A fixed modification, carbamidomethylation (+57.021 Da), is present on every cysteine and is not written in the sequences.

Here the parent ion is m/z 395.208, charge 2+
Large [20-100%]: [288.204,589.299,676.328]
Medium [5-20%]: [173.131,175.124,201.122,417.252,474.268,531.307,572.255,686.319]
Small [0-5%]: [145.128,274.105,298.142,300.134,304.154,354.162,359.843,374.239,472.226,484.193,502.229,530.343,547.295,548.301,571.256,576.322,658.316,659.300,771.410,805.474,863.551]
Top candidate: LSDADLR 75%; else another sequence or form 25%
Annotation: [(173.131, "a2"), (201.122, "b2"), (274.105, "int. SDA"), (288.204, "y2"), (298.142, "b3-18"), (474.268, "y4"), (589.299, "y5"), (658.316, "y6-18"), (659.300, "y6-17"), (676.328, "y6")]

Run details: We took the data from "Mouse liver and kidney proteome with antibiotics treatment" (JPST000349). Taxonomy: Mus musculus. Proteins were proteolysed with trypsin. Measured on TripleTOF 5600.